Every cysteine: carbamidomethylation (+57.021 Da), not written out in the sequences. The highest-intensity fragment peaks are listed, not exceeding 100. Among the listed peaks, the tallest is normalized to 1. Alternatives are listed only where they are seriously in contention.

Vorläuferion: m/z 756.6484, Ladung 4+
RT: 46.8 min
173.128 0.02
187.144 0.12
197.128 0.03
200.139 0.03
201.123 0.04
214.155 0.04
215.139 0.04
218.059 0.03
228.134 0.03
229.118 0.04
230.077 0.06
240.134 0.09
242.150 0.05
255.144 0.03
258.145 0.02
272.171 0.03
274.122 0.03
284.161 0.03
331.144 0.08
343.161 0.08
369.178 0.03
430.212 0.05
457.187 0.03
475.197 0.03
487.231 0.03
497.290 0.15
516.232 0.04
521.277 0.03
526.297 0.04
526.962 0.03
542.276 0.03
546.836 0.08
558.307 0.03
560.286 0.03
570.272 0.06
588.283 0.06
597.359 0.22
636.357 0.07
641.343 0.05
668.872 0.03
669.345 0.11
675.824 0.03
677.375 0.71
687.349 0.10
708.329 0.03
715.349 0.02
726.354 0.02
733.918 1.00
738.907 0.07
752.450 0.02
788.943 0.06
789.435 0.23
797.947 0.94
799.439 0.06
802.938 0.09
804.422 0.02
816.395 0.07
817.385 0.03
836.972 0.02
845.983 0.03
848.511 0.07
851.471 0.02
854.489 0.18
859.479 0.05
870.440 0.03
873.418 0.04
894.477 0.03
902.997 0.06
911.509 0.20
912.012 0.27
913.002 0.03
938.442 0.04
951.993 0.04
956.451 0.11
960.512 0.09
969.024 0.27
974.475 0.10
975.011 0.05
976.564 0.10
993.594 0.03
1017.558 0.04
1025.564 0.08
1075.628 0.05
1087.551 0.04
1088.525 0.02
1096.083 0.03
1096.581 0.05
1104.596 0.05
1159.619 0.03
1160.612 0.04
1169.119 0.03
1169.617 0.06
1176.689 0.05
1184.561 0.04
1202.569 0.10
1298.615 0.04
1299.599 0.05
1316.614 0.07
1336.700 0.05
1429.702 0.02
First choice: EKGCLVEGTLDNLQLCTVQLVRPQPR - very strong
Chemical formula: C128H219N39O41S2; Calculated monoisotopic mass: 3022.5692 Da; Bond coverage: 18 of 25; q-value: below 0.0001; Taxon: Saccharomyces cerevisiae; Residues the ladder does not order: E1-K2, G3-C4, Q19-L20, V21-Q24, P25-R26
Ion assignments: 173.128: int. TV-CO; 187.144: int. TL-CO; 197.128: int. TL-H2O; 200.139: int. NL-CO; 201.123: int. TV; 214.155: int. LQ-CO; 215.139: int. TL; 218.059: int. GC; 228.134: int. NL; 229.118: int. VE; 230.077: int. DN; 240.134: b2-H2O; 242.150: int. LQ; 255.144: y2-NH3; 258.145: b2; 272.171: y2; 274.122: int. CL; 331.144: int. GCL; 343.161: int. LDN; 430.212: int. GCLV; 457.187: b4-H2O; 475.197: b4; 546.836: y9^2+; 560.286: a5; 570.272: b5-H2O; 588.283: b5; 597.359: y10^2+; 636.357: y5-NH3; 669.345: b6-H2O; 677.375: y11^2+; 687.349: b6; 715.349: b13^2+; 733.918: y12^2+; 752.450: y6; 788.943: y13-H2O^2+; 789.435: y13-NH3^2+; 797.947: y13^2+; 816.395: b7; 845.983: y14-NH3^2+; 848.511: y7-NH3; 854.489: y14^2+; 873.418: b8; 902.997: y15-NH3^2+; 911.509: y15^2+; 912.012: y15^2+ M+1; 956.451: b9-H2O; 960.512: y16-NH3^2+; 969.024: y16^2+; 976.564: y8-NH3; 993.594: y8; 1025.564: y17^2+; 1075.628: y9-NH3; 1087.551: b10; 1096.083: y19-NH3^2+; 1096.581: y19-NH3^2+ M+1; 1104.596: y19^2+; 1160.612: y20-NH3^2+; 1169.119: y20^2+; 1169.617: y20^2+ M+1; 1176.689: y10-NH3; 1184.561: b11-H2O; 1202.569: b11; 1298.615: b12-H2O; 1299.599: b12-NH3; 1316.614: b12; 1429.702: b13

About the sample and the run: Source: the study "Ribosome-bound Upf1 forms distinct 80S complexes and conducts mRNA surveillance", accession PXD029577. Species sampled: Saccharomyces cerevisiae. The study asks when and how the nonsense-mediated mRNA decay factors Upf1, Upf2 and Upf3 associate with ribosomes in yeast. FLAG-tagged wild-type and mutant Upf proteins were immunopurified with their bound ribosomes, and the input and immunopurified ribosome fractions were analysed by mass spectrometry. Biological triplicates of each strain were measured in technical triplicate. Recorded for this sample: method: Orbitrap Fusion Lumos, C-terminal FLAG tag dataset. Digested with trypsin.